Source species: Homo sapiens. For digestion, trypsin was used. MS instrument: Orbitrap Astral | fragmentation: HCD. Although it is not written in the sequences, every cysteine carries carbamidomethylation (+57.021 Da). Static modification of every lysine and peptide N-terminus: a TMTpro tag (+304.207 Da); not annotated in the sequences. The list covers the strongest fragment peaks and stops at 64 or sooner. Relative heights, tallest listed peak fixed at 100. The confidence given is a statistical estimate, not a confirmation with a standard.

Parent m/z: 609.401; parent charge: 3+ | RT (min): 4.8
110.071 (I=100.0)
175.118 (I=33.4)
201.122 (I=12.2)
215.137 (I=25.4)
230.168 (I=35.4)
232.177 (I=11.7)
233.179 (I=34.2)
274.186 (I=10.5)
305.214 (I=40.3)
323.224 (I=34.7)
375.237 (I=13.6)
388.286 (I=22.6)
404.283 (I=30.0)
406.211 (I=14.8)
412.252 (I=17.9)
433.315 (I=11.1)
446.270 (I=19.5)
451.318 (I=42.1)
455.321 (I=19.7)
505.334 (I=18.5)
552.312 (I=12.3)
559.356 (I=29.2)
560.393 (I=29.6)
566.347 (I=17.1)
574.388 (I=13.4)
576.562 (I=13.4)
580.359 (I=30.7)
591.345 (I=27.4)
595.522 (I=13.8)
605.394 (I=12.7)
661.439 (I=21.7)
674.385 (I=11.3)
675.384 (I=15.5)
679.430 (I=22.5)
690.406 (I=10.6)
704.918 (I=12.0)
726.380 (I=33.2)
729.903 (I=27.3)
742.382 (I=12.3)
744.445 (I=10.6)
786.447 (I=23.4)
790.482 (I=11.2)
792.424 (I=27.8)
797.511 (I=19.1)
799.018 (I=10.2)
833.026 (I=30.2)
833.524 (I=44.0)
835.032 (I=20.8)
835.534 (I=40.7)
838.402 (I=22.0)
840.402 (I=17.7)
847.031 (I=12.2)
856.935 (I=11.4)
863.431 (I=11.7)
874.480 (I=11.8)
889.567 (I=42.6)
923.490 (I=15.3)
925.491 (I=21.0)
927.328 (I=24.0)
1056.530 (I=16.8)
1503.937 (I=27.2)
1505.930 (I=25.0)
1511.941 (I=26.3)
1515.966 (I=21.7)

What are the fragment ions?
451.318 = y1+ +K, 580.359 = y2+ +E, 679.430 = y3+ +V, 889.567 = y5+ +PI, 661.439 = y6++ +K, 404.283 = b1+ +V, 505.334 = b2+ +T, 574.388 = b5++ +KPI, 305.214 = tag ion

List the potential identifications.
#1 VTKPIVEK [99%]

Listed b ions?
b1, b2 and b5.